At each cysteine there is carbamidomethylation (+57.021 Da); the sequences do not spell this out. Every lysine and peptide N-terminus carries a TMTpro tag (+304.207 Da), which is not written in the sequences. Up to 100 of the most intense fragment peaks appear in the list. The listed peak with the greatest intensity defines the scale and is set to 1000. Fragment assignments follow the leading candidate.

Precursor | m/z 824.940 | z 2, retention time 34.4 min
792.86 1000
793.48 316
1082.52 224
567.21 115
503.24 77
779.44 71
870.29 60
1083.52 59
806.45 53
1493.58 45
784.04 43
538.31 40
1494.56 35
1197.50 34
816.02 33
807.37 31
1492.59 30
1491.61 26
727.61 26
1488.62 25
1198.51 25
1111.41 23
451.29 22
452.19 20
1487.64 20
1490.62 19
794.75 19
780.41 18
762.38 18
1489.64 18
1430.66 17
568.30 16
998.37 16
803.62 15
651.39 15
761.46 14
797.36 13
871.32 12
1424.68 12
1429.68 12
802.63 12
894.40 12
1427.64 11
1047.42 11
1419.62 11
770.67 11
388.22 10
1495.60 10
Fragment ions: 451.29 (y1); 538.31 (y2); 567.21 (b2); 568.30 (b2 13C); 651.39 (y3); 779.44 (y4); 780.41 (y4 13C); 816.02 (prec-18^2); 870.29 (b5); 871.32 (b5 13C); 998.37 (b6); 1082.52 (y7); 1111.41 (b7); 1197.50 (y8); 1198.51 (b8)
Interpretation: M[Oxidation]DSTDQISK, probability 99%
Mods: oxidation on M1
Molecular formula: C56[13C]14H119N13[15N]4O25S
Calculated monoisotopic mass: 1647.8635 Da
Intensity explained: 26%
Protein match: Interphotoreceptor matrix proteoglycan 2 (IMPG2, Q9BZV3)
Residues the ladder does not order: S3-D5

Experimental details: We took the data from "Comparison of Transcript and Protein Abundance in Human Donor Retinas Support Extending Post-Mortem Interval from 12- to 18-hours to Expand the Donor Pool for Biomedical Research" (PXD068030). The sample material stems from Homo sapiens. Sample conditions: material: retina (macular punch inferior to fovea); mixed in multiplex: post-mortem interval 12 h and 18 h, 7 donors; fraction: high pH fraction 20% acetonitrile. Proteins were digested with trypsin. Mass spectrometer Orbitrap Eclipse, fragmentation CID. Fragment tolerance: 0.5 m/z.